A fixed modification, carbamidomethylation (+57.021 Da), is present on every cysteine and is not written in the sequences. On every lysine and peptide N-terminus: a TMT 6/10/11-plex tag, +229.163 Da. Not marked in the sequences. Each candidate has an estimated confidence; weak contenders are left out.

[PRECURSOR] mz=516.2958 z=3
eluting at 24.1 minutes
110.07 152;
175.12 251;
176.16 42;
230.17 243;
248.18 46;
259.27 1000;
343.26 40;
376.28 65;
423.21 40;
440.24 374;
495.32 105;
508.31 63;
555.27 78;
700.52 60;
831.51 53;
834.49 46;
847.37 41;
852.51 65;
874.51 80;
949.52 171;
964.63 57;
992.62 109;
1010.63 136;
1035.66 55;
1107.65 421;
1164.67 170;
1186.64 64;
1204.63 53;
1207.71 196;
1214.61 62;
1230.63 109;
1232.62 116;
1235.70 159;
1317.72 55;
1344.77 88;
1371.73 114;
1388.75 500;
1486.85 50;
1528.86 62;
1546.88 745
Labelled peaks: 110.07 = imm. H, 175.12 = y1, 230.17 = whole tag, 343.26 = b1, 423.21 = y4-NH3, 440.24 = y4, 555.27 = y5, 700.52 = b2, 847.37 = y7, 964.63 = a4, 992.62 = b4, 1107.65 = b5, 1164.67 = b6, 1204.63 = y8, 1207.71 = a7, 1235.70 = b7, 1546.88 = precursor
Suggested sequence: LKYEN[+0.9840]GAHR
Certainty: 0.99
Chemical formula: C63[13C]8H113N17[15N]2O19
Calculated monoisotopic mass: 1545.8669 Da
Precursor error: -0.9 ppm
Share of listed intensity explained: 50%
Bonds covered: 7 of 8
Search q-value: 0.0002
Protein: Peptide chain release factor 1 (prfA, P45872)
Protein positions: 174-182
Neutral mass: 1545.866 Da
Residues whose order the peaks leave open: Y3-E4

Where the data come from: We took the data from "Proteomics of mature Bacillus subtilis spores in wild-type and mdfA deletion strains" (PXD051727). Sampled organism(s): Bacillus subtilis PY79. Spores lysed in 8 M urea, reduced with TCEP, alkylated with chloroacetamide, digested with LysC and trypsin, C18 desalted, TMT10plex labelled, high-pH reversed-phase fractionated into 8 fractions; nano-UPLC C18 with Orbitrap Fusion Lumos HCD data-dependent acquisition. Experimental condition: strain: PY79; material: mature spores; extract: high pH reversed-phase peptide fraction; fraction: 4. Proteins were proteolysed with trypsin.